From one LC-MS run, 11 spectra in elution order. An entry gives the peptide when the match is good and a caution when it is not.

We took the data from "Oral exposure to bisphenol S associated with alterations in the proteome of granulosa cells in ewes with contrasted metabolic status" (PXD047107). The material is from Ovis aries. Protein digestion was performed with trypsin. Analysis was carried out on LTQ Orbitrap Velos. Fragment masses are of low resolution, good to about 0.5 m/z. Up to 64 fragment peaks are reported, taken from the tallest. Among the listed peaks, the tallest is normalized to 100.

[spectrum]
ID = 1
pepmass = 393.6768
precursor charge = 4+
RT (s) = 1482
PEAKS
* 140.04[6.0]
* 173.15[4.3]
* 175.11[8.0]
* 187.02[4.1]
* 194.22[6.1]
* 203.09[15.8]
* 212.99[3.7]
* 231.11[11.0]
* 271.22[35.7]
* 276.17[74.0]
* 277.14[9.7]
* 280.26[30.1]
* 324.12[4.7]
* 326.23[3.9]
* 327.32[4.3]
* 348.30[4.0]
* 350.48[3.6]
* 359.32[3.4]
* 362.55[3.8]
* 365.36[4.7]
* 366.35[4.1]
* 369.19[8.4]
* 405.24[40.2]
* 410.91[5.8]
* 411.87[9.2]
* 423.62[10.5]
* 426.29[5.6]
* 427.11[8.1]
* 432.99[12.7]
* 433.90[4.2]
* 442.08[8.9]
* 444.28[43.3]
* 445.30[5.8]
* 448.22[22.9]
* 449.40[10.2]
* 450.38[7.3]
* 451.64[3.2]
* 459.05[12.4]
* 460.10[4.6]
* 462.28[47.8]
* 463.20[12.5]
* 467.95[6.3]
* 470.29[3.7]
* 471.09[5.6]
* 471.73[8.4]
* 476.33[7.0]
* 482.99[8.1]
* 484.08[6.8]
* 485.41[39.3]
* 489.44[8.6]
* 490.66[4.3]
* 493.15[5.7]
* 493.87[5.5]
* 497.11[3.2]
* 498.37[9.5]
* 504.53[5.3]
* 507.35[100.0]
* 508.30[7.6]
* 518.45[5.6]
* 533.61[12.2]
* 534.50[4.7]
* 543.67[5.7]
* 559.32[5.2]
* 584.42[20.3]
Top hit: no confident match

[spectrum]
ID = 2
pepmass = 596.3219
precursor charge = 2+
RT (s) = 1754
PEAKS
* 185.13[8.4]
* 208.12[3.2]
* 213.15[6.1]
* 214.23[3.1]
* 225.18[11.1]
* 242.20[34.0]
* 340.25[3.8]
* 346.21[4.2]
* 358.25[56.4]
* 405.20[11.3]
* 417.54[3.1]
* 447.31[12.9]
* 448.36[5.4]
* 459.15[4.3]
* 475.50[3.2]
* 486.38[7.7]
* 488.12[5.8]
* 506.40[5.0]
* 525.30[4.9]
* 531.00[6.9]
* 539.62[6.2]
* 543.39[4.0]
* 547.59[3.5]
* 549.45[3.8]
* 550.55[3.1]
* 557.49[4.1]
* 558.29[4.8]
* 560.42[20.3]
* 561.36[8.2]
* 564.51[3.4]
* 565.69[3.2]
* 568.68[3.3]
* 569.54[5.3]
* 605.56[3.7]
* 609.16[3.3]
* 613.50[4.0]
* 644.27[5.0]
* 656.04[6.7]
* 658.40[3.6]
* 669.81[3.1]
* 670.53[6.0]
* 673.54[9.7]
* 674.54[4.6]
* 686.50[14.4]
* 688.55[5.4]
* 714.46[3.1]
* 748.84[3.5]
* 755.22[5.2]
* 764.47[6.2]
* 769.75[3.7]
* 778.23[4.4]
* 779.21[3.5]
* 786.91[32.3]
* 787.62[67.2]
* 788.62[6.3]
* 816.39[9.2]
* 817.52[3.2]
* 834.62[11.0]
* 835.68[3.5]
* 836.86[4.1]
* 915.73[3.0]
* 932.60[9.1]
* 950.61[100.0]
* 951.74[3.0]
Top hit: IQYTVTQPGGK, 99%
Matched intensity: 58% | Bonds covered: 6 of 10 | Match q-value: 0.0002 | Stretches of unproven order: I1-Q2, P8-K11
What each peak is: 225.18 (b(2)-NH3), 242.20 (b(2)), 340.25 (y(4)-H2O), 358.25 (y(4)), 405.20 (b(3)), 486.38 (y(5)), 506.40 (b(4)), 605.56 (b(5)), 686.50 (y(7)), 688.55 (b(6)-H2O), 787.62 (y(8)), 788.62 (y(8) isotope), 816.39 (b(7)-H2O), 834.62 (b(7)), 835.68 (b(7) isotope), 932.60 (y(9)-H2O), 950.61 (y(9)), 951.74 (y(9) isotope)

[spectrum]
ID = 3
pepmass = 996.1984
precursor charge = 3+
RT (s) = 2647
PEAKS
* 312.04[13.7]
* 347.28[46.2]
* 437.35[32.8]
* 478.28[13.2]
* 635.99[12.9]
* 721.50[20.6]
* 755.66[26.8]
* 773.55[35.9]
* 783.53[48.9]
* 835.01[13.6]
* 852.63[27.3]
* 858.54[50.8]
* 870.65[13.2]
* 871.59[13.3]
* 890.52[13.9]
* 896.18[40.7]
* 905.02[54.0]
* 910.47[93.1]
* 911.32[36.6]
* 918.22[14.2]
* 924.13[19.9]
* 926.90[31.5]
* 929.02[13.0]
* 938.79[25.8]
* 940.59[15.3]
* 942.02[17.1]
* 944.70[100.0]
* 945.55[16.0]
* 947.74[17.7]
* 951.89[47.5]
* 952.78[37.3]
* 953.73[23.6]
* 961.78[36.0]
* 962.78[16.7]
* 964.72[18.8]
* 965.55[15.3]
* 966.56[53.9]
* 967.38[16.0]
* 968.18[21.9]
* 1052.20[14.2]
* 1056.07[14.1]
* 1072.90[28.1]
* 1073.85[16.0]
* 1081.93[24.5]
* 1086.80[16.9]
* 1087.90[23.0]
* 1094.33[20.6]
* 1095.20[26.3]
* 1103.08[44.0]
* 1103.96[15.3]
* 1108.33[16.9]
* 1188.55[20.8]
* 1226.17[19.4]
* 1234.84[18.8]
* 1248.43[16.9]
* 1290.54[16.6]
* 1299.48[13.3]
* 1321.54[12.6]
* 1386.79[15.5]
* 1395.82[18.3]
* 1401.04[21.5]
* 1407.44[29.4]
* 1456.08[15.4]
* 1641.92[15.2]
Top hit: EEAPSLRPVPPPISGGGYRPRPVTETAR, 60%
What each peak is: 347.28 (y(3)), 635.99 (b(12)++), 773.55 (y(7)), 783.53 (b(7)), 852.63 (a(8)), 910.47 (y(26)+++), 1103.08 (y(21)++), 1641.92 (b(17))

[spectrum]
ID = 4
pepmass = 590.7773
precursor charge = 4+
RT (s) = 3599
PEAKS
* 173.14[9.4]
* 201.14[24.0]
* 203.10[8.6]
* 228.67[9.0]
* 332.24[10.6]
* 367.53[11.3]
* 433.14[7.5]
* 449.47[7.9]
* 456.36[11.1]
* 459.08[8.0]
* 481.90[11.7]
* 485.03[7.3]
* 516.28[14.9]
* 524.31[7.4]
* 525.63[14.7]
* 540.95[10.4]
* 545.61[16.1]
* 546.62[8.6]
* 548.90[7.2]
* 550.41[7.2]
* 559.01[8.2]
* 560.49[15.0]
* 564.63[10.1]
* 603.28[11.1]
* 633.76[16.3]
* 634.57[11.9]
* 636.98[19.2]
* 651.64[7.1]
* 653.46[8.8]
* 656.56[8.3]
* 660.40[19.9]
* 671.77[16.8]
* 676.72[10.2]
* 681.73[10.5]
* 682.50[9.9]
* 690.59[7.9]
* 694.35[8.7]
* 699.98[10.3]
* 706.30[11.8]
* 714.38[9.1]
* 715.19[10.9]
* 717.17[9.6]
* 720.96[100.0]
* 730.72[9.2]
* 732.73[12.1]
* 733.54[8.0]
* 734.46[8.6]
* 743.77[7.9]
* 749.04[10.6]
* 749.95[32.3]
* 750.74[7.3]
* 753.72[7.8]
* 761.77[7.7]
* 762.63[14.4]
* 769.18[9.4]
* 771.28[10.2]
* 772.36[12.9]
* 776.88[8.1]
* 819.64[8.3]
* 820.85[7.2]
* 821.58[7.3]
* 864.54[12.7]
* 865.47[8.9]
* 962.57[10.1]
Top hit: LSDSGFKLSC[Carbamidomethyl]QC[Carbamidomethyl]LGFGSGHFR, 90%
Matched intensity: 31% | Bonds covered: 6 of 20 | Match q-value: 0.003 | Stretches of unproven order: D3-L13, G14-F15, G18-R21
What each peak is: 173.14 (a(2)), 201.14 (b(2)), 516.28 (y(4)), 603.28 (y(5)), 660.40 (y(6)), 720.96 (y(19)+++), 749.04 (b(13)++), 749.95 (y(20)+++), 864.54 (y(8)), 865.47 (y(8) isotope)

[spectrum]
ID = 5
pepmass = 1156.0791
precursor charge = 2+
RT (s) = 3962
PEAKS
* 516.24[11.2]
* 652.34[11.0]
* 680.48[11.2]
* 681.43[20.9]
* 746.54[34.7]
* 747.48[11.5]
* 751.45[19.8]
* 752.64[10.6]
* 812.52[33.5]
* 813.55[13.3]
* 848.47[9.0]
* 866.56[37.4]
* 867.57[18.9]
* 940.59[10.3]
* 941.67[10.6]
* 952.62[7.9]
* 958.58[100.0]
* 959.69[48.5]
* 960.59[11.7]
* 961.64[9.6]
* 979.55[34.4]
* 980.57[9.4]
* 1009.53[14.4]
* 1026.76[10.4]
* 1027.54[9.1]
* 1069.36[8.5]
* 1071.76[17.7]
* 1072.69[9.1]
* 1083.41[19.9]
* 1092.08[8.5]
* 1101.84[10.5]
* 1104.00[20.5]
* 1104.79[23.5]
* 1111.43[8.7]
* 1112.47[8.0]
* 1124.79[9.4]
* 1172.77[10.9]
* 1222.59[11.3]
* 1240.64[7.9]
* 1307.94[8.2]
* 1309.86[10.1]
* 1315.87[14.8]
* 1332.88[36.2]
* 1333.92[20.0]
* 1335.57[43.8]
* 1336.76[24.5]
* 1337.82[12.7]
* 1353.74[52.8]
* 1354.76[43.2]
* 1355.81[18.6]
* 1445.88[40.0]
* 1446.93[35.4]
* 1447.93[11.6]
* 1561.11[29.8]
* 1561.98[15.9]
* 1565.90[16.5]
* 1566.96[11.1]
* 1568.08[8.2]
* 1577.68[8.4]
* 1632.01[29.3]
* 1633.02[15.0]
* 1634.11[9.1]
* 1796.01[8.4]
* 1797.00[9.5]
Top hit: FFTFHADIC[Carbamidomethyl]TLPDTEKQIK, 99%
Matched intensity: 61% | Bonds covered: 10 of 18 | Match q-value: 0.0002 | Stretches of unproven order: F1-H5, P12-D13, T14-E15, K16-Q17, I18-K19
What each peak is: 680.48 (b(5)), 746.54 (y(6)), 747.48 (y(6) isotope), 751.45 (b(6)), 752.64 (b(6) isotope), 848.47 (b(7)-H2O), 866.56 (b(7)), 867.57 (b(7) isotope), 940.59 (y(8)-H2O), 941.67 (y(8)-NH3), 958.58 (y(8)), 959.69 (y(8) isotope), 979.55 (b(8)), 980.57 (b(8) isotope), 1026.76 (b(17)++), 1071.76 (y(9)), 1072.69 (y(9) isotope), 1172.77 (y(10)), 1222.59 (b(10)-H2O), 1240.64 (b(10)), 1332.88 (y(11)), 1333.92 (y(11) isotope), 1353.74 (b(11)), 1354.76 (b(11) isotope), 1445.88 (y(12)), 1446.93 (y(12) isotope), 1565.90 (b(13)), 1566.96 (b(13) isotope), 1632.01 (y(14)), 1633.02 (y(14) isotope), 1796.01 (b(15)), 1797.00 (b(15) isotope)

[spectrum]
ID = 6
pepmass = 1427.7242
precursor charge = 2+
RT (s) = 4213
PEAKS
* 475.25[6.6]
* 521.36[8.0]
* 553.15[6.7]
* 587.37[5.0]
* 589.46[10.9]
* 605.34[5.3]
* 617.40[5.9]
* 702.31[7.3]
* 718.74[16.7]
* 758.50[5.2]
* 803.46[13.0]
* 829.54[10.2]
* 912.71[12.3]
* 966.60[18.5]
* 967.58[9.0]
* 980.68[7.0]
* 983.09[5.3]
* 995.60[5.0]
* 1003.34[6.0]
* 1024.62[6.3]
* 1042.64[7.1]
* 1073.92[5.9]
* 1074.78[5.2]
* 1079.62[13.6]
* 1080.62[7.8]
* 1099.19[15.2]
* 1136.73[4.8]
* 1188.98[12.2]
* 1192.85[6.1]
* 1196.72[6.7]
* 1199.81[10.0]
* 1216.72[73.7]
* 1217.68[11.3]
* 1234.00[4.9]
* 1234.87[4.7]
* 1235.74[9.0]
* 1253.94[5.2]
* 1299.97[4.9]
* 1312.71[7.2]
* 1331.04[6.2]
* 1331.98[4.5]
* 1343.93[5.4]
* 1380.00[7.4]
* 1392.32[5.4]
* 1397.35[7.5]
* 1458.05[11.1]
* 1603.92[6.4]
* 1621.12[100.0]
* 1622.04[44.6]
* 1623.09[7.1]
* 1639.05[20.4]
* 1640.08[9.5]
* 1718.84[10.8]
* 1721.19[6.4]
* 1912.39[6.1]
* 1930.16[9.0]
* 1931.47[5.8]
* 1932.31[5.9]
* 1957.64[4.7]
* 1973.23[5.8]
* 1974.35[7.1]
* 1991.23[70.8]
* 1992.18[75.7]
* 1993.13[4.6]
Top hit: SYTITGLQPGTDYKIHLYTLNDNAR, 90%
Matched intensity: 67% | Bonds covered: 9 of 24 | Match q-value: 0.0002 | Stretches of unproven order: S1-Q8, P9-D12, K14-I15, T19-L20, D22-R25
What each peak is: 475.25 (y(4)), 589.46 (y(5)), 605.34 (b(6)-H2O), 718.74 (b(7)-H2O), 803.46 (y(7)), 966.60 (y(8)), 967.58 (y(8) isotope), 1079.62 (y(9)), 1080.62 (y(9) isotope), 1199.81 (y(10)-NH3), 1216.72 (y(10)), 1217.68 (y(10) isotope), 1312.71 (y(11)-NH3), 1380.00 (b(13)-H2O), 1458.05 (y(12)), 1603.92 (y(13)-NH3), 1621.12 (y(13)), 1622.04 (y(13) isotope), 1639.05 (b(15)), 1640.08 (b(15) isotope), 1973.23 (y(17)-H2O), 1974.35 (y(17)-H2O isotope), 1991.23 (y(17)), 1992.18 (y(17) isotope)

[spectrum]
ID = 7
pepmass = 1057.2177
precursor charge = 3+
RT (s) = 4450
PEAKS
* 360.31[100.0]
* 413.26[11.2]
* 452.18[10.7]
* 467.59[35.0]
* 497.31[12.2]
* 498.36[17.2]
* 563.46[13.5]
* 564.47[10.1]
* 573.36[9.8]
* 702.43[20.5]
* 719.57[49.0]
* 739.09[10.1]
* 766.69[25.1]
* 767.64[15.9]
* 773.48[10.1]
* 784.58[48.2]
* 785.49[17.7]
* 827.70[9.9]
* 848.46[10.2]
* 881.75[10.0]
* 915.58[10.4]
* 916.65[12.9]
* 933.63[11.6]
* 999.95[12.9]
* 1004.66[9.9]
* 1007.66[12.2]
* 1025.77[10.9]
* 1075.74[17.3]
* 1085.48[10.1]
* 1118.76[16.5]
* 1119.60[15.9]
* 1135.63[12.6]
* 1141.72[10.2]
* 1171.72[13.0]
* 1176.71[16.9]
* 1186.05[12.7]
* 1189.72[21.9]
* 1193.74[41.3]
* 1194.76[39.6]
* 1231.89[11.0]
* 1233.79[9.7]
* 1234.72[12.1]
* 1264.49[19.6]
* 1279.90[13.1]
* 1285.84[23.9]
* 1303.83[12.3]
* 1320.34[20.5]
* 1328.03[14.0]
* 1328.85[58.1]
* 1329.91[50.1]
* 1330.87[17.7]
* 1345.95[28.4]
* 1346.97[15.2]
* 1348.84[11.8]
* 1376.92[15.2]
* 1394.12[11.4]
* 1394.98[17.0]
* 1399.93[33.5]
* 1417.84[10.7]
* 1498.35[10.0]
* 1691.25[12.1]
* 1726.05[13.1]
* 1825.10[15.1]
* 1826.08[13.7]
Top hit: ESAQVLRPGSPASLTC[Carbamidomethyl]VAPLSDVDFQLRR, 90%
Matched intensity: 47% | Bonds covered: 9 of 28 | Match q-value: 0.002 | Stretches of unproven order: E1-L6, G9-S10, P11-A18, P19-L20, S21-D22, V23-D24, F25-R28
What each peak is: 360.31 (y(5)++), 467.59 (y(7)++), 497.31 (b(5)-H2O), 498.36 (b(5)-NH3), 702.43 (y(5)-NH3), 719.57 (y(5)), 739.09 (b(15)-H2O++ or y(20)-H2O+++), 784.58 (b(7)), 785.49 (b(7) isotope), 848.46 (y(23)+++), 881.75 (b(8)), 915.58 (y(7)-H2O), 916.65 (y(7)-NH3), 933.63 (y(7)), 1007.66 (b(10)-H2O), 1025.77 (b(10)), 1135.63 (y(9)), 1176.71 (b(12)-NH3), 1193.74 (b(12) or y(22)++), 1345.95 (y(11)), 1346.97 (y(11) isotope), 1399.93 (y(12)-NH3), 1498.35 (b(28)++), 1825.10 (b(18)), 1826.08 (b(18) isotope)

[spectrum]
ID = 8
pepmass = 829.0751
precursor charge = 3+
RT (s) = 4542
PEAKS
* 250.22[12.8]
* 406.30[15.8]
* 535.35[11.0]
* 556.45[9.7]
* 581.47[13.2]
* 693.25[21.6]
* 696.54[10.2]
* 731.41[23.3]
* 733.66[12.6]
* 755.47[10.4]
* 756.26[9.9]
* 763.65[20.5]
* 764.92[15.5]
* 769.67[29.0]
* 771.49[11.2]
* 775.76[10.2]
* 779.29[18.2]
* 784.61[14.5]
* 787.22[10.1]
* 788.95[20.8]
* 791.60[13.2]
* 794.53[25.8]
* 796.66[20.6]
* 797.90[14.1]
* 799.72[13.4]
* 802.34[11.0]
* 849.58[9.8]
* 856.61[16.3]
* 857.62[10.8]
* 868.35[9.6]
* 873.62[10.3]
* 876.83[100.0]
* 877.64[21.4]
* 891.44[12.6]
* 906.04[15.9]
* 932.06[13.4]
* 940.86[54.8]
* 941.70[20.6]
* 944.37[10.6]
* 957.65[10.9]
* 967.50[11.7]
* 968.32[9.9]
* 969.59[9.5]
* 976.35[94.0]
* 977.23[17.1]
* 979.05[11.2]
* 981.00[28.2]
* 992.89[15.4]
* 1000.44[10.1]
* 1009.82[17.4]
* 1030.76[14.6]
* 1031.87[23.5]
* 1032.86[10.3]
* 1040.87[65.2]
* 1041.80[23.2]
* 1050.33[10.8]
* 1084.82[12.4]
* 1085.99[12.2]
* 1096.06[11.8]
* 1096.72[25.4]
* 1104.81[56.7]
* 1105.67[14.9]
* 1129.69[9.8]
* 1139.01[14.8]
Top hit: NYQEAKDVFLGSFLYEYSRR, 90%
Matched intensity: 36% | Bonds covered: 8 of 19 | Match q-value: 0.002 | Stretches of unproven order: N1-Y2, D7-V8, F9-L14, Y15-E16, Y17-R20
What each peak is: 406.30 (b(3)), 535.35 (b(4)), 581.47 (y(4)), 769.67 (y(12)++), 873.62 (y(6)), 876.83 (y(14)++), 940.86 (y(15)++), 976.35 (y(16)++), 1040.87 (y(17)++), 1104.81 (y(18)++)

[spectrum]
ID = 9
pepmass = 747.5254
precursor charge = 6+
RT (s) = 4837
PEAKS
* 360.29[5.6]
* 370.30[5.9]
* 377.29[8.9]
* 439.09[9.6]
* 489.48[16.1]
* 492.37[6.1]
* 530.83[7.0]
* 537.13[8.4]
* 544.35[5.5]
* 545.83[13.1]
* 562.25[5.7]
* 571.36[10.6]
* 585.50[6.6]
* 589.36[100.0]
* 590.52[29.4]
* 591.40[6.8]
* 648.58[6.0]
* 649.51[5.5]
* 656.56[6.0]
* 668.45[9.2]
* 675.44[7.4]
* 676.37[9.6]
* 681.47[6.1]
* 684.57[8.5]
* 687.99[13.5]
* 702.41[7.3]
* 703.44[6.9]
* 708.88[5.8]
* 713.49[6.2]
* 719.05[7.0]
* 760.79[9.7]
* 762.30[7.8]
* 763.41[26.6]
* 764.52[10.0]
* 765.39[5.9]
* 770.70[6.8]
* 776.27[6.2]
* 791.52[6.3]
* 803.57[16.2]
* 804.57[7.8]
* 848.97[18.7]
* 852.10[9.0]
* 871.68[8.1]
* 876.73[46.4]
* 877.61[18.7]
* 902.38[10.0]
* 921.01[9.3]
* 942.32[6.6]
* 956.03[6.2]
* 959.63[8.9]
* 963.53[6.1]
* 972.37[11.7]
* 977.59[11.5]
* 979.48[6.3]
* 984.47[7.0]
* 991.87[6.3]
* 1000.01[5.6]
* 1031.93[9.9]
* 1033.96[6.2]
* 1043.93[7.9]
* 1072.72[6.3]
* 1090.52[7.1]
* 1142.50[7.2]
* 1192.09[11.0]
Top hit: RPC[Carbamidomethyl]FSDLTLDETYVPKPFDEKFFTFHADIC[Carbamidomethyl]TLPDTEK, 90%
Matched intensity: 52% | Bonds covered: 10 of 36 | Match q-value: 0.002 | Stretches of unproven order: R1-D6, D10-I29, T35-K37
What each peak is: 360.29 (y(3)-NH3), 377.29 (y(3)), 439.09 (b(7)++), 489.48 (b(8)++), 492.37 (y(4)), 544.35 (b(4)-NH3), 545.83 (b(9)++), 571.36 (y(5)-H2O), 589.36 (y(5)), 590.52 (y(5) isotope), 702.41 (y(6)), 763.41 (b(6)), 764.52 (b(6) isotope), 803.57 (y(7)), 804.57 (y(7) isotope), 876.73 (b(7)), 877.61 (b(7) isotope), 959.63 (b(8)-H2O), 963.53 (y(8)), 977.59 (b(8))

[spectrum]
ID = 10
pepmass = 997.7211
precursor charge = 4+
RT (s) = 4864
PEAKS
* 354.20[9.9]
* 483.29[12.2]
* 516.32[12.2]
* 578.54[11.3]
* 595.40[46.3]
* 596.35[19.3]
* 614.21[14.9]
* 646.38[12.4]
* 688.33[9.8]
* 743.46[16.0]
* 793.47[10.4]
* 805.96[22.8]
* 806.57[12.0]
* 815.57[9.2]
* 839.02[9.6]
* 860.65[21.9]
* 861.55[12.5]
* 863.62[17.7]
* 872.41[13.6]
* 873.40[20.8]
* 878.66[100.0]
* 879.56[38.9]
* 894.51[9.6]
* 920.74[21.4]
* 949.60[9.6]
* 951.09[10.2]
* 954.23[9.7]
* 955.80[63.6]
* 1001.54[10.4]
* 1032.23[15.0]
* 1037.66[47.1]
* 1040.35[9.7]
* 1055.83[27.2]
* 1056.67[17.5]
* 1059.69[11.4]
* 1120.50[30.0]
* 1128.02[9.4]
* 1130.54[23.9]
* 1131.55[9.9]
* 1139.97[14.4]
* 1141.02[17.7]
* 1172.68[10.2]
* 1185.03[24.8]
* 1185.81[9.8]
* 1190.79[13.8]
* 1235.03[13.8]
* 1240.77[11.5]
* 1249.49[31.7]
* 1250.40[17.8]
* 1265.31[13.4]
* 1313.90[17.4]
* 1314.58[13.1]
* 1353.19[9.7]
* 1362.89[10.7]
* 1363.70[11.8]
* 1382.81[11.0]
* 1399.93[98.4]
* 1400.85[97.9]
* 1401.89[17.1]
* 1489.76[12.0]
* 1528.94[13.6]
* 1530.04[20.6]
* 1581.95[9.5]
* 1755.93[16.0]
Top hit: STVFKTTIPEEEEEEEEAAEVAVEEELFHQQGAPR, 90%
Matched intensity: 34% | Bonds covered: 10 of 34 | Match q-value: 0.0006 | Stretches of unproven order: S1-I8, P9-E12, E17-A18, A19-E20, A22-F28, H29-R35
What each peak is: 646.38 (b(6)-H2O), 793.47 (y(7)), 805.96 (y(14)++), 878.66 (b(8)), 879.56 (b(8) isotope), 955.80 (y(17)++), 1037.66 (y(27)+++), 1040.35 (b(18)++), 1055.83 (y(19)++), 1120.50 (y(20)++), 1139.97 (b(20)++), 1185.03 (y(21)++), 1249.49 (y(22)++), 1313.90 (y(23)++)

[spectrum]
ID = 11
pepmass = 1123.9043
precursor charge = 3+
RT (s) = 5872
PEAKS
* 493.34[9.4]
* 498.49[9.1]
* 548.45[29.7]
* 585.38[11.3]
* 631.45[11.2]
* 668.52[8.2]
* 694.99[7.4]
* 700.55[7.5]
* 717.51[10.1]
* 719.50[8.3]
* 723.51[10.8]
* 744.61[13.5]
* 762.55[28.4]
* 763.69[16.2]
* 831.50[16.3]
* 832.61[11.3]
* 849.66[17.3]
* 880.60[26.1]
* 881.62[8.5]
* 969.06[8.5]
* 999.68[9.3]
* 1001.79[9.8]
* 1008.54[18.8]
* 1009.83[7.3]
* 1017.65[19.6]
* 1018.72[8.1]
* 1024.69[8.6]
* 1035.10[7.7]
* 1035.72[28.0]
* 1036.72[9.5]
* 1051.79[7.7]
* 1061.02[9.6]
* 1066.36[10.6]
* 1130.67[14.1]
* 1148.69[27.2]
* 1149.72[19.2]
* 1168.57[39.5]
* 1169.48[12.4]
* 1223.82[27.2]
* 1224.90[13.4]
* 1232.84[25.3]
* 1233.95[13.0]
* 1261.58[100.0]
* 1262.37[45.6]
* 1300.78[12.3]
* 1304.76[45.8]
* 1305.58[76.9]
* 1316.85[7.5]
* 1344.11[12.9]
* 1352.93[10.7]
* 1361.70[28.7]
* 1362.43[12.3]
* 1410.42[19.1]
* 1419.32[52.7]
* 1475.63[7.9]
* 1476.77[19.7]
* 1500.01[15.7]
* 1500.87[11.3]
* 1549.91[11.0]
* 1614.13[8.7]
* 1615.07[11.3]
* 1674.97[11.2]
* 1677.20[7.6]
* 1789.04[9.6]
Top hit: GVYTLDLSGELPAALEQIFESQKGC[Carbamidomethyl]DLFIR, 90%
Matched intensity: 53% | Bonds covered: 13 of 29 | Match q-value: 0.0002 | Stretches of unproven order: G1-T4, L5-L7, P12-A13, A14-I18, S21-Q22, G24-D26, L27-R30
What each peak is: 548.45 (y(4)), 631.45 (b(6)-H2O), 744.61 (b(7)-H2O), 762.55 (b(7)), 763.69 (b(7) isotope), 831.50 (b(8)-H2O), 832.61 (b(8)-H2O isotope), 849.66 (b(8)), 880.60 (y(7)), 881.62 (y(7) isotope), 1008.54 (y(8)), 1009.83 (b(19)++), 1017.65 (b(10)-H2O or y(27)+++), 1035.72 (b(10)), 1036.72 (b(10) isotope), 1130.67 (b(11)-H2O), 1148.69 (b(11)), 1149.72 (b(11) isotope), 1168.57 (y(20)++), 1223.82 (y(10)), 1224.90 (y(10) isotope), 1232.84 (y(21)++), 1261.58 (y(22)++), 1304.76 (y(23)++), 1316.85 (b(13)), 1352.93 (y(11)), 1475.63 (y(26)++), 1500.01 (y(12))